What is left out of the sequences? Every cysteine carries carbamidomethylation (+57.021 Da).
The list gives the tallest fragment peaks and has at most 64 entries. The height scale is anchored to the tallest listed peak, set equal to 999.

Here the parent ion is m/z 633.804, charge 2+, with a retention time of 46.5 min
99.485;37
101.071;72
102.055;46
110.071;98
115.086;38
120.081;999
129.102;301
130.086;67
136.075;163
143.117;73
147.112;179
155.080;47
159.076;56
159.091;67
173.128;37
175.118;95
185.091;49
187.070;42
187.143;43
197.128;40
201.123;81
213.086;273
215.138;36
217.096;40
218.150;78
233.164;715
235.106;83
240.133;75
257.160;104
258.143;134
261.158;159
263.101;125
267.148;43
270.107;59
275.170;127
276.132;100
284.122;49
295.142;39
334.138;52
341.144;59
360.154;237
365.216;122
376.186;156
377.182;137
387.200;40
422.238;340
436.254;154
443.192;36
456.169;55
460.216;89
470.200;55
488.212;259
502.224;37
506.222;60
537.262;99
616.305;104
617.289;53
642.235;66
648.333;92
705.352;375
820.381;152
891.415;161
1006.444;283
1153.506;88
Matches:
  IFDADGPDAFAK	almost certain
Modifications: none; Elemental formula: C58H83N13O19; Theoretical neutral mass: 1265.5928 Da; Explained intensity: 61%; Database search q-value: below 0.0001; Order not fixed by the main ion series: P7-D8
Fragment annotation:
| m/z | ion |
|---|---|
| 120.081 | imm(F) |
| 129.102 | y1-H2O |
| 130.086 | y1-NH3 |
| 147.112 | y1 |
| 155.080 | internal GP |
| 159.076 | internal DA-CO |
| 185.091 | internal PD-CO |
| 187.070 | internal DA |
| 201.123 | y2-NH3 |
| 213.086 | internal PD |
| 218.150 | y2 |
| 233.164 | a2 |
| 235.106 | internal FD-CO |
| 261.158 | b2 |
| 263.101 | internal FD |
| 270.107 | internal DGP |
| 284.122 | internal PDA |
| 334.138 | internal FDA |
| 341.144 | internal ADGP |
| 365.216 | y3 |
| 376.186 | b3 |
| 436.254 | y4 |
| 648.333 | y6 |
| 705.352 | y7 |
| 820.381 | y8 |
| 891.415 | y9 |
| 1006.444 | y10 |
| 1153.506 | y11 |

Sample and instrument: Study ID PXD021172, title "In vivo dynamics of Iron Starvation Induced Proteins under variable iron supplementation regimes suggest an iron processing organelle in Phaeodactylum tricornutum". Sample from Phaeodactylum tricornutum. Sample conditions: material: cells. The sample was digested using trypsin. The data come from Q Exactive Plus.